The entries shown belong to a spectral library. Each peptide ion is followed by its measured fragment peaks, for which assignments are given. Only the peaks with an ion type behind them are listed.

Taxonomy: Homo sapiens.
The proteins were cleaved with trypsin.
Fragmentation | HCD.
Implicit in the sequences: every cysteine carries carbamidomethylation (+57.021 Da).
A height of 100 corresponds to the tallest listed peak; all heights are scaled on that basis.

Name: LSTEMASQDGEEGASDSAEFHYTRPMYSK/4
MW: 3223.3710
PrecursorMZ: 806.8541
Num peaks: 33
101.072 27 imm(Q)
102.056 65 imm(E)
159.077 18 internal-AS
173.129 28 a2
187.072 43 internal-GE
201.124 27 b2
216.099 36 internal-SQ
231.099 29 internal-TE
284.161 31 b3-H2O
302.099 18 internal-DGE
331.126 21 internal-SQD
362.139 15 internal-TEM
402.163 20 internal-ASQD
413.204 22 b4-H2O
431.215 26 b4
544.246 15 b5-H2O
562.256 29 b5
615.284 30 b6-H2O
625.304 21 y5
633.294 37 b6
665.327 16 y10^2+
808.883 31 y13^2+
866.397 27 y14^2+
882.453 21 y7
909.913 83 y15^2+
945.431 21 y16^2+
973.943 100 y17^2+
1029.960 25 y18-NH3^2+
1038.464 45 y18^2+
1045.519 18 y8
1131.495 18 y20^2+
1131.997 27 y20^2+ 13C
1189.010 24 y21^2+
P(correct): 0.99

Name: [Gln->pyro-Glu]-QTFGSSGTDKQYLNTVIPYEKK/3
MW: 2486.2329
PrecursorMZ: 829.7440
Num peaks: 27
120.080 29 imm(F)
129.102 16 y1-H2O
136.075 23 imm(Y)
147.112 4 y1
216.097 6 internal-NT
228.132 4 internal-LN
233.127 6 internal-PY-CO
261.123 4 internal-PY
275.207 6 y2
342.143 6 b3-H2O
360.153 4 b3
390.162 20 internal-PYE
404.247 5 y3
417.174 14 b4
486.193 7 b5-H2O
518.256 20 internal-PYEK
642.281 10 b12^2+
664.362 100 y5
777.446 38 y6
797.359 19 b15-H2O^2+
806.364 5 b15^2+
876.512 14 y7
977.564 12 y8
1073.599 4 y9-H2O
1091.601 20 y9
1102.467 6 b11-H2O
1120.482 15 b11
P(correct): 0.99

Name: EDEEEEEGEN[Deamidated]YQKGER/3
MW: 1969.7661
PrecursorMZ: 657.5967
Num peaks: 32
102.055 66 a1
175.119 19 y1
217.081 15 a2
227.066 61 b2-H2O
241.082 73 internal-EE-H2O
245.076 33 b2
259.092 56 internal-EE
356.108 41 b3-H2O
361.183 39 y3
370.124 23 internal-EEE-H2O
374.121 18 b3
388.134 15 internal-EEE
390.704 26 y6^2+
448.216 47 y7^2+
485.150 21 b4-H2O
489.277 17 y4
541.250 100 y9^2+
596.766 31 y10-H2O^2+
605.771 69 y10^2+
617.341 20 y5
661.286 66 y11-H2O^2+
670.293 73 y11^2+
725.808 59 y12-H2O^2+
734.812 67 y12^2+
780.399 36 y6
790.326 16 y13-H2O^2+
790.831 20 y13-NH3^2+
799.336 31 y13^2+
863.853 23 y14^2+
895.430 29 y7
921.372 18 y15^2+
1081.483 15 y9
P(correct): 0.99